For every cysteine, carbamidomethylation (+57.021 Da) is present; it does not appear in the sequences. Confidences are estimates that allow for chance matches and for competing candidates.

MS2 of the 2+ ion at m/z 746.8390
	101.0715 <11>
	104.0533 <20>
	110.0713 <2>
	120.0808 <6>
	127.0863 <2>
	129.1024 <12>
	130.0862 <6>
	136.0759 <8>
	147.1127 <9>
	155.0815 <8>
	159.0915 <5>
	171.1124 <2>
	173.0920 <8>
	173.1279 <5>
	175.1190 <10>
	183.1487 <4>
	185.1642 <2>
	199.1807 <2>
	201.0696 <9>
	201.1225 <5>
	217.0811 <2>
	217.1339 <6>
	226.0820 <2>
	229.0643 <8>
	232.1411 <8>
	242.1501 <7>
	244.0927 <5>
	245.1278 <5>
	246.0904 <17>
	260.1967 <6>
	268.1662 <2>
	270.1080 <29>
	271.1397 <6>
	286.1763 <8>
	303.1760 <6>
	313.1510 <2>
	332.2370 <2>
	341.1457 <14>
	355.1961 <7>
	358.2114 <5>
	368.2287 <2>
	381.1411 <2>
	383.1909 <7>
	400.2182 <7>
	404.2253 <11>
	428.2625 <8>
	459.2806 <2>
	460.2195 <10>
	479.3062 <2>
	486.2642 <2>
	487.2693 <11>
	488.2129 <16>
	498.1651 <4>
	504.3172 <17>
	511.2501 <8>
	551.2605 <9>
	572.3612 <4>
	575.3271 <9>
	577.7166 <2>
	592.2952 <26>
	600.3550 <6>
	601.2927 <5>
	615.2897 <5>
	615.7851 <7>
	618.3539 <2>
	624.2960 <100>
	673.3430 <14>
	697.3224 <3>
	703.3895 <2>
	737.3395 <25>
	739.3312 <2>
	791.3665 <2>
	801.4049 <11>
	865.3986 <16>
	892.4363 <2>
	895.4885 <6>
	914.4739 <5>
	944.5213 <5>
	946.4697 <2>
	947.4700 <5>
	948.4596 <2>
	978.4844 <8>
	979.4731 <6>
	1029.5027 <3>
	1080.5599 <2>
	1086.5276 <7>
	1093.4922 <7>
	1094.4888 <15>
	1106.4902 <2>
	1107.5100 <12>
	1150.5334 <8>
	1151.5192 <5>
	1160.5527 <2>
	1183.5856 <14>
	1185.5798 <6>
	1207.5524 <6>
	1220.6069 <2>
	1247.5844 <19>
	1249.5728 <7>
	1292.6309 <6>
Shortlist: {"MNPGDLQWM[Oxidation]TAGR": "99%"}
Modified residues: oxidation on M9; Elemental formula: C62H97N19O20S2; Error: +2.4 ppm; Bond coverage: 10 of 12; Protein: Pirin (PIR, O00625); Position in protein: 85-97; Neutral mass: 1491.663 Da; Residues the ladder does not order: M1-N2, G4-D5
Peaks accounted for:
ion	m/z
y1	175.1190
y2	232.1411
y3	303.1760
y4	404.2253
y5	551.2605
y6	737.3395
y7	865.3986
y8	978.4844
y10	1150.5334
y11	1247.5844
y11++	624.2960
b2	246.0904
y6-CH4SO	673.3430
y7-CH4SO	801.4049
y10-CH4SO	1086.5276
y11-CH4SO	1183.5856
y11-CH4SO++	592.2952
y11-H2O++	615.2897
y11-NH3++	615.7851
b2-NH3	229.0643
b5-NH3	498.1651
internal PGD	270.1080
internal PGDL	383.1909
internal PGDLQ	511.2501
Q immonium	101.0715
M immonium	104.0533
W immonium	159.0915

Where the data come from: Sample source (organism): Homo sapiens. The sample: material: cell line; strain: OVISE. Enzyme: trypsin. Fragmentation was carried out by HCD.